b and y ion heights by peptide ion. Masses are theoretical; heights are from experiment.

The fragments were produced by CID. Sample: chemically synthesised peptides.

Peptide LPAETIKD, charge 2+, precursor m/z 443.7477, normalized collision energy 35
211.144	5	b2
262.140	4	y2
282.181	1	b3
375.224	1	y3
377.229	3	b7++
387.206	100	y7++
411.224	5	b4
476.271	4	y4
512.271	4	b5
605.314	4	y5
625.356	9	b6
676.351	22	y6
753.451	2	b7
773.404	15	y7

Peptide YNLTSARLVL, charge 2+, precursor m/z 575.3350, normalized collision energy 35
231.170	4	y2
278.114	17	b2
344.254	1	y3
391.198	8	b3
403.711	1	b7++
436.782	1	y8++
460.253	12	b8++
492.245	13	b4
493.803	6	y9++
500.355	15	y4
509.788	100	b9++
658.425	16	y6
759.472	26	y7
806.416	6	b7
872.556	18	y8
919.500	14	b8
1018.568	8	b9

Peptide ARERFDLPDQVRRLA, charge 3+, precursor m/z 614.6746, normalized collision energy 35
228.146	2	b2
357.188	1	b3
359.240	3	y3
371.738	24	y6++
388.196	22	b6++
429.251	2	y7++
444.738	3	b7++
477.778	3	y8++
513.289	4	b4
515.341	1	y4
534.320	100	y9++
550.778	16	b9++
591.833	8	y10++
664.341	1	b11++
665.367	4	y11++
742.468	7	y6
743.418	4	y12++
775.385	24	b6
807.939	3	y13++
820.442	2	b13++
876.984	3	b14++
954.548	1	y8
1067.632	3	y9
1100.548	5	b9

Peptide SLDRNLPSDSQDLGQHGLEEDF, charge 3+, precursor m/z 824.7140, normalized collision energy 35
281.113	8	y2
410.156	5	y3
423.685	2	y7++
442.235	3	b8++
472.251	2	b4
487.714	1	y8++
499.749	7	b9++
516.225	2	y9++
539.198	7	y4
543.265	3	b10++
572.767	1	y10++
586.294	2	b5
607.294	8	b11++
630.281	7	y11++
652.282	2	y5
664.807	14	b12++
694.310	6	y12++
699.378	24	b6
709.304	6	y6
721.350	26	b13++
737.826	6	y13++
749.860	8	b14++
795.339	12	y14++
796.431	21	b7
813.890	10	b15++
838.855	2	y15++
846.363	12	y7
882.419	10	b16++
883.463	5	b8
887.382	31	y16++
910.930	5	b17++
943.924	5	y17++
967.472	76	b18++
974.421	2	y8
998.490	11	b9
1000.945	2	y18++
1031.443	70	y9
1078.996	4	y19++
1085.522	5	b10
1096.514	100	b20++
1136.509	22	y20++
1144.527	13	y10
1154.028	71	b21++
1213.581	3	b11
1259.554	5	y11
1328.608	3	b12

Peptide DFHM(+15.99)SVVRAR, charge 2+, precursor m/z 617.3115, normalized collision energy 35
246.156	2	y2
400.162	4	b3
402.257	1	y3
486.264	4	y8++
501.326	2	y4
530.256	3	b9++
547.197	2	b4
559.798	100	y9++
600.394	5	y5
687.426	4	y6
832.366	1	b7
834.461	2	y7
988.467	1	b8
1059.504	5	b9

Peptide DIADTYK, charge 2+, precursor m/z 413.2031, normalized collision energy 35
229.118	40	b2
300.155	3	b3
526.251	7	y4
597.288	100	y5

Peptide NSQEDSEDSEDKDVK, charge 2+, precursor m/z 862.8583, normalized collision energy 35
246.181	11	y2
330.141	5	b3
361.208	13	y3
459.183	15	b4
489.303	28	y4
532.741	4	y9++
574.210	14	b5
576.257	6	y10++
604.330	15	y5
633.770	5	y11++
661.242	5	b6
682.758	6	b12++
698.292	16	y12++
733.373	9	y6
740.271	13	b13++
762.321	18	y13++
789.806	8	b14++
790.285	15	b7
805.837	26	y14++
820.405	100	y7
905.312	23	b8
935.432	32	y8
992.344	3	b9
1064.474	17	y9
1121.386	6	b10
1151.506	60	y10
1236.413	18	b11
1266.533	37	y11
1364.508	3	b12
1395.576	15	y12
1479.535	79	b13
1523.634	3	y13
1578.604	16	b14